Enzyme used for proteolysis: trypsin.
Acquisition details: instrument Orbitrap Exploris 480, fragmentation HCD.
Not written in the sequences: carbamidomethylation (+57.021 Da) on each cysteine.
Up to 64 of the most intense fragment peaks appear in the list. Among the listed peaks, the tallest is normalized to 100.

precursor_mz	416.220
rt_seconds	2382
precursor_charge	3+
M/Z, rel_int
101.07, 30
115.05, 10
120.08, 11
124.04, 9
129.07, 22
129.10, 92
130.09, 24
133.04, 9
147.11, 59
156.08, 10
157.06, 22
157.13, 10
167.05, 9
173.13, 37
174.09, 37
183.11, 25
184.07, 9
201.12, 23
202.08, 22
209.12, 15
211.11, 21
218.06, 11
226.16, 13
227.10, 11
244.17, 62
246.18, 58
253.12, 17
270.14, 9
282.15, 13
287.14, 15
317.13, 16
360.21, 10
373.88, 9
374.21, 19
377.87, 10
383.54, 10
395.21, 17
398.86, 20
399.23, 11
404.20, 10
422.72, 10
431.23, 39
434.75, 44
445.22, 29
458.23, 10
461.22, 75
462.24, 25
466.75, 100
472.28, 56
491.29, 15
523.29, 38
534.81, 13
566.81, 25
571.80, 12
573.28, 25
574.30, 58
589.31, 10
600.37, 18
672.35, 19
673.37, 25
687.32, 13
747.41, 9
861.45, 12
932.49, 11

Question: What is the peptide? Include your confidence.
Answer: NSLANM(ox)KPEVK
Probability: 0.99

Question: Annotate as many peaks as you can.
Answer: y1-H2O at 129.10, y1-NH3 at 130.09, y1 at 147.11, a2 at 174.09, b2-H2O at 184.07, b2 at 202.08, y2 at 246.18, y6^2 at 374.21, y7-CH4SO^2 at 399.23, y7-NH3^2 at 422.72, y7^2 at 431.23, y8-CH4SO^2 at 434.75, y8-NH3^2 at 458.23, int. ANM(ox)K at 461.22, y8^2 at 466.75, y4 at 472.28, y9-CH4SO^2 at 491.29, y9^2 at 523.29, y10-CH4SO^2 at 534.81, y10^2 at 566.81, y5 at 600.37, y6 at 747.41, y7 at 861.45, y8 at 932.49

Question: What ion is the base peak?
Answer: m/z 466.75 is identified as y8^2, representing the last 8 residues (ANMKPEVK), charge 2+.